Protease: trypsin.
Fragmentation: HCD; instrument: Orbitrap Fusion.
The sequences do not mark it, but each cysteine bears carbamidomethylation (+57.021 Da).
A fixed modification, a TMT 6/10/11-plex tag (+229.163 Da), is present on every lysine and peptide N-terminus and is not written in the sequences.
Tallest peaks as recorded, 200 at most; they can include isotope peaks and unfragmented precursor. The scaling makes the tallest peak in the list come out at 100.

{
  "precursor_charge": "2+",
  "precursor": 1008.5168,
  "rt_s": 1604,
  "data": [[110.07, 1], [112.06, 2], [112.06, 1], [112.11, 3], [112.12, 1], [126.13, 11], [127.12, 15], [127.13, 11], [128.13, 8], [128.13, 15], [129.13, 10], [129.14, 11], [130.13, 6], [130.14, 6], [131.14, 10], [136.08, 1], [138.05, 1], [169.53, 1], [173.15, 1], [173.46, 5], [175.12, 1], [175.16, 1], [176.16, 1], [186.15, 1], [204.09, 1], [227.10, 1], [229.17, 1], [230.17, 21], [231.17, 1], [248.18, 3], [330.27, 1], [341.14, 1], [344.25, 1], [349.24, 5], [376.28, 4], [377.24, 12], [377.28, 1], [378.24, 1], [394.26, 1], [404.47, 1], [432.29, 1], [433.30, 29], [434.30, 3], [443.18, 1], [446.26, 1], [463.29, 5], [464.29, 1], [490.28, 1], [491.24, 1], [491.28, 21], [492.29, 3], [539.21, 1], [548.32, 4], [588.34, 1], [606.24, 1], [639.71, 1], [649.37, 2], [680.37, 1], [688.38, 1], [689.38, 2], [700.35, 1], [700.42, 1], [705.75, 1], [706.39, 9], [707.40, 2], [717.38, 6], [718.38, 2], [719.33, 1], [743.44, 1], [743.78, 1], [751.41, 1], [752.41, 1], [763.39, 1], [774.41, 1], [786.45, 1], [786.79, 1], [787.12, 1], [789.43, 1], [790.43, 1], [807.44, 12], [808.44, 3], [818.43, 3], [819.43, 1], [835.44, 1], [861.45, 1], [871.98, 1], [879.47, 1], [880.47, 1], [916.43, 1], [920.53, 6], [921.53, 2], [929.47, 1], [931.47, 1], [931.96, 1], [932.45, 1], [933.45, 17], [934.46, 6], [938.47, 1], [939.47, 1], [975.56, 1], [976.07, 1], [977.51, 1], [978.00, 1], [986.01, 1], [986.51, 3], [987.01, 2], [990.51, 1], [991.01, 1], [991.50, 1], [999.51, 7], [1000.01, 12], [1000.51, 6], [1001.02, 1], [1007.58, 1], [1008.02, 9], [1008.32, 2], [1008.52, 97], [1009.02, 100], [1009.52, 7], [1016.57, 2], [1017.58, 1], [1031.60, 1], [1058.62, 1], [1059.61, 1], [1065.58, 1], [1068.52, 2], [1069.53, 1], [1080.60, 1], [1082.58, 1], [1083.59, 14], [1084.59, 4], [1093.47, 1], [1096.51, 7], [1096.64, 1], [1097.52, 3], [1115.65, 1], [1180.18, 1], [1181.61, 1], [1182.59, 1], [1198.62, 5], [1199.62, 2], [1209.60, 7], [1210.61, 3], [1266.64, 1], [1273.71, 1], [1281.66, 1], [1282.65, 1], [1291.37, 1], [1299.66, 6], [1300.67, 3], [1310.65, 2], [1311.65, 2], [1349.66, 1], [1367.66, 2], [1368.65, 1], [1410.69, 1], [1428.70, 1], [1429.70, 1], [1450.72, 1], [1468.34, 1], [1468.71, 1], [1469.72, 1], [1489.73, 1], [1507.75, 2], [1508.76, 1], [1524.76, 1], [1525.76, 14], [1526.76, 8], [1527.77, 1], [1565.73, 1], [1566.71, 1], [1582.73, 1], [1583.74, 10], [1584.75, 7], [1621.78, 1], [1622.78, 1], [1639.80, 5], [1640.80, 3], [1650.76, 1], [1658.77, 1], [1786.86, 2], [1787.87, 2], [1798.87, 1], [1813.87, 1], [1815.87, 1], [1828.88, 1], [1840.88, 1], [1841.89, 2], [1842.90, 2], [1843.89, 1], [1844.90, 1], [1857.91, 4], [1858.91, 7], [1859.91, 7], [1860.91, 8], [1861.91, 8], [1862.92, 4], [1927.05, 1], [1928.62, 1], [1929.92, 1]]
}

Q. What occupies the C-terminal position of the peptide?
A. Lysine, symbol K.

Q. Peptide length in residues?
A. 14 residues in total.

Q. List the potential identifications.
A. {"FNPETDYLTGTDGK": "99%"}

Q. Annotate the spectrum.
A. 376.28 -> y1, 433.30 -> y2, 548.32 -> y3, 649.37 -> y4, 706.39 -> y5, 807.44 -> y6, 920.53 -> y7, 1083.59 -> y8, 1198.62 -> y9, 1299.66 -> y10, 1428.70 -> y11, 1525.76 -> y12, 1639.80 -> y13, 377.24 -> b1, 491.28 -> b2, 588.34 -> b3, 717.38 -> b4, 818.43 -> b5, 933.45 -> b6, 1096.51 -> b7, 1209.60 -> b8, 1310.65 -> b9, 1367.66 -> b10, 1468.71 -> b11, 1583.74 -> b12, 688.38 -> y5-H2O, 789.43 -> y6-H2O, 1065.58 -> y8-H2O, 1281.66 -> y10-H2O, 1410.69 -> y11-H2O, 1507.75 -> y12-H2O, 700.35 -> b4-NH3, 916.43 -> b6-NH3, 1349.66 -> b10-H2O, 1450.72 -> b11-H2O, 1565.73 -> b12-H2O, 1566.71 -> b12-NH3, 349.24 -> a1, 463.29 -> a2, 689.38 -> a4, 790.43 -> a5, 1068.52 -> a7, 1181.61 -> a8, 1282.65 -> a9, 999.51 -> precursor-H2O^2+, 1000.01 -> precursor-NH3^2+, 1008.52 -> precursor^2+, 227.10 -> internal PE, 341.14 -> internal NPE, 443.18 -> internal PETD, 606.24 -> internal PETDY, 719.33 -> internal PETDYL, 136.08 -> Y immonium, 230.17 -> whole tag, 126.13 -> tag reporter, 127.12 -> tag reporter, 127.13 -> tag reporter, 128.13 -> tag reporter, 128.13 -> tag reporter, 129.13 -> tag reporter, 129.14 -> tag reporter, 130.13 -> tag reporter, 130.14 -> tag reporter, 131.14 -> tag reporter, 231.17 -> whole tag 13C, 377.28 -> y1 13C, 378.24 -> b1 13C, 434.30 -> y2 13C, 464.29 -> a2 13C, 492.29 -> b2 13C, 707.40 -> y5 13C, 718.38 -> b4 13C, 808.44 -> y6 13C, 819.43 -> b5 13C, 921.53 -> y7 13C, 934.46 -> b6 13C, 1000.51 -> precursor-NH3^2+ 13C, 1009.02 -> precursor^2+ 13C, 1009.52 -> precursor^2+ 13C2, 1069.53 -> a7 13C, 1084.59 -> y8 13C, 1097.52 -> b7 13C, 1199.62 -> y9 13C, 1210.61 -> b8 13C, 1300.67 -> y10 13C, 1311.65 -> b9 13C, 1368.65 -> b10 13C, 1429.70 -> y11 13C, 1469.72 -> b11 13C, 1508.76 -> y12-H2O 13C, 1526.76 -> y12 13C, 1527.77 -> y12 13C2, 1584.75 -> b12 13C, 1640.80 -> y13 13C

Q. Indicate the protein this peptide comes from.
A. Aconitate hydratase, mitochondrial (ACO2, Q99798), residues 507 to 520.

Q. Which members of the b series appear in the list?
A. b1, b2, b3, b4, b5, b6, b7, b8, b9, b10, b11 and b12.